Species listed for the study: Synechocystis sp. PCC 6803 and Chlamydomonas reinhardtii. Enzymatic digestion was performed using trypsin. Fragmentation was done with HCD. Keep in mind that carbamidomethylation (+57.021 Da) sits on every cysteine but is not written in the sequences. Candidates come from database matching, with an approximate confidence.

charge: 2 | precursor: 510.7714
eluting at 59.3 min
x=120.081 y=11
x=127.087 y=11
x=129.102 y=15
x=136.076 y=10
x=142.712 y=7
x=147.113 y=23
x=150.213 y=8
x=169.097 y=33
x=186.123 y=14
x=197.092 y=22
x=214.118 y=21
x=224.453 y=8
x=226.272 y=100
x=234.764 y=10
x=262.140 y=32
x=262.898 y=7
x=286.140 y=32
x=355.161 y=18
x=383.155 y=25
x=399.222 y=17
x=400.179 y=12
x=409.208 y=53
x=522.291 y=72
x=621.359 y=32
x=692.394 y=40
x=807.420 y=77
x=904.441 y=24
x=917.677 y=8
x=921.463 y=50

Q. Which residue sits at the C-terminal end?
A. Lysine (K)

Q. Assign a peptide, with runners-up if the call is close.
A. {"VNN(+0.98)AVLFDK": "near certain, 99%"}

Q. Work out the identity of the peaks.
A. y1+ +K = 147.11; y2+ +D = 262.14; y3+ +F = 409.21; y4+ +L = 522.29; y5+ +V = 621.36; y6+ +A = 692.39; y7+ +N(+0.98) = 807.42; y8+ +N = 921.46; b2+ +VN = 214.12; b4+ +N(+0.98)A = 400.18; y1-H2O+ = 129.10; y8-NH3+ = 904.44; b2-NH3+ = 197.09; b4-NH3+ = 383.16; a2+ = 186.12; internal N(+0.98)AV = 286.14; internal N(+0.98)AVL = 399.22; F immonium = 120.08